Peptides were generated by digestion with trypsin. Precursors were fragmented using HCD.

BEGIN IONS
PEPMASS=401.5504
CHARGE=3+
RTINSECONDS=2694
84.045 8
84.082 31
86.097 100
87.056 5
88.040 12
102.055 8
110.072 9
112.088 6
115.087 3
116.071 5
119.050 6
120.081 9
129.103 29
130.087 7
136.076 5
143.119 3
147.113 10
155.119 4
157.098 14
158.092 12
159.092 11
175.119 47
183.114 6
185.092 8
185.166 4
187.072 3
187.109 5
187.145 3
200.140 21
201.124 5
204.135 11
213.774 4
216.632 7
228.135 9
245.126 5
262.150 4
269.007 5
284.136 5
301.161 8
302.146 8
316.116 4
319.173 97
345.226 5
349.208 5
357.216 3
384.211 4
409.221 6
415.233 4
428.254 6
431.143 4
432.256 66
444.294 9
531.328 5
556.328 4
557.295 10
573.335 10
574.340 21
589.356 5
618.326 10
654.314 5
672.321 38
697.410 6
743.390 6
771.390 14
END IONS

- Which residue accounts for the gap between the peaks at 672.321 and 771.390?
  The peaks are 99.069 apart, matching valine (V) with residue mass 99.068.

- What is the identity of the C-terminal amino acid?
  Arginine, R.

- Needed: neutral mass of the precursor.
  It is 1201.629 Da, since (m/z − 1.00728) × 3 gives that value.

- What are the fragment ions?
  m/z 175.119: y1 +R
m/z 262.150: y2 +S
m/z 319.173: y3 +G
m/z 432.256: y4 +I
m/z 216.632: y4²⁺
m/z 531.328: y5 +V
m/z 357.216: b3 +KLD
m/z 428.254: b4 +A
m/z 557.295: b5 +E
m/z 672.321: b6 +D
m/z 771.390: b7 +V
m/z 158.092: y1-NH3
m/z 245.126: y2-NH3
m/z 301.161: y3-H2O
m/z 302.146: y3-NH3
m/z 415.233: y4-NH3
m/z 654.314: b6-H2O
m/z 743.390: a7
m/z 187.072: internal DA
m/z 316.116: internal DAE
m/z 431.143: internal DAED
m/z 84.045: imm(E-H2O)
m/z 84.082: imm(K-NH3)
m/z 86.097: imm(L/I)
m/z 88.040: imm(D)
m/z 102.055: imm(E)
m/z 112.088: imm(R-NH3)

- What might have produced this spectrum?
  KLDAEDVIGSR (confidence 99%)